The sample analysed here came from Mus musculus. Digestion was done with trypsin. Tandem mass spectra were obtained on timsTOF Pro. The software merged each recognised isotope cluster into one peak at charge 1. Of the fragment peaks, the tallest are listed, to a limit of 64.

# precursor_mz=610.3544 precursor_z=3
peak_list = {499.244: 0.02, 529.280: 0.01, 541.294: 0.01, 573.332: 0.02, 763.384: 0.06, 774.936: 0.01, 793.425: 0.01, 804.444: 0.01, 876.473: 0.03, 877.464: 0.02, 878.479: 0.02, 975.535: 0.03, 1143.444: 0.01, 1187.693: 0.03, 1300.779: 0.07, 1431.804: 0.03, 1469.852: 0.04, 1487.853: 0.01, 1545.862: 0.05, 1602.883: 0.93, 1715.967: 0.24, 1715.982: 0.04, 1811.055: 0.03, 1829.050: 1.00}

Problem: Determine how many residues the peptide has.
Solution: Its length is 17 residues.

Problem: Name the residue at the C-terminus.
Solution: It is aspartate (D).

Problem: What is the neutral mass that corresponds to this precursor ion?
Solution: The m/z less the proton mass (1.00728), all multiplied by 3, is 1828.041 Da.

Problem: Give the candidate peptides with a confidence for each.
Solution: LLGNMIVIVLGHHLGKD (confident)

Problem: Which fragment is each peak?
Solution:
m/z 1829.050: prec
m/z 1602.883: y15
m/z 1715.967: y16
m/z 1300.779: y12
m/z 763.384: y7
m/z 1545.862: y14
m/z 1187.693: y11
m/z 1431.804: y13
m/z 876.473: y8
m/z 975.535: y9
m/z 793.425: y15-17^2
m/z 529.280: b5

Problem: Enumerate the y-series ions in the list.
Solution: y7, y8, y9, y11, y12, y13, y14, y15 and y16.